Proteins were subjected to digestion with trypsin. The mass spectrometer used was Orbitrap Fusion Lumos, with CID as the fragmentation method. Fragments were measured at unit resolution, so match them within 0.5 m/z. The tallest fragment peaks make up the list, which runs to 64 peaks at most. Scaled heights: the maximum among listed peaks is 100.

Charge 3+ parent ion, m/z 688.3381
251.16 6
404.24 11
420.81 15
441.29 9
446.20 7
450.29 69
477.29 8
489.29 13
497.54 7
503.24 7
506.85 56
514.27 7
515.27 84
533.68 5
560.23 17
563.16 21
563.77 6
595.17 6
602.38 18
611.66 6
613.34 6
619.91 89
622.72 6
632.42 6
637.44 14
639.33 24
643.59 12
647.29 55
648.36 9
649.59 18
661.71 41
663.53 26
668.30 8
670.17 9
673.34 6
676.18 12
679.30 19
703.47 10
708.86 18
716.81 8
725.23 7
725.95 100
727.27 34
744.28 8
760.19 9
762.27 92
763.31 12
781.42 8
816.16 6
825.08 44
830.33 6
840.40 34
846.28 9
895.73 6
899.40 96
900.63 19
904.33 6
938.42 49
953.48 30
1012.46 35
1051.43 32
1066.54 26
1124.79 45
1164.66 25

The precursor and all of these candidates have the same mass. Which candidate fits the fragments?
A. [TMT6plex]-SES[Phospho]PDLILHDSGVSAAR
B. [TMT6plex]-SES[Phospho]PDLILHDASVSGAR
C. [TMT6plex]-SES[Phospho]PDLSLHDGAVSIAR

The answer is A. Per candidate, the matched b and y ions number 20 for A, 18 for B and 9 for C.

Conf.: strong, 90%
Alternative assignments: [TMT6plex]-S[Phospho]ESPDLILHDSGVSAAR (very weak, 5%)
Peak labels (top candidate):
404.24  y4
503.24  y5
560.23  y6
647.29  y7
762.27  y8
899.40  y9
450.29  y9 2+
1012.46  y10
506.85  y10 2+
563.16  y11 2+
619.91  y12 2+
725.95  y14 2+
446.20  b2
613.34  b3
938.42  b6
1051.43  b7
1164.66  b8
708.86  b10 2+
830.33  b13 2+
441.29  y9-H2O 2+
668.30  y13-H2O 2+
716.81  y14-H2O 2+
515.27  b3-H3PO4
595.17  b3-H2O
727.27  b5-H3PO4
840.40  b6-H3PO4
420.81  b6-H3PO4 2+
953.48  b7-H3PO4
1066.54  b8-H3PO4
533.68  b8-H3PO4 2+
602.38  b9-H3PO4 2+
703.47  b11-H3PO4 2+
895.73  b16-H3PO4 2+
825.08  b14-H3PO4 2+ or y16-H3PO4 2+
648.36  y7 13C
763.31  y8 13C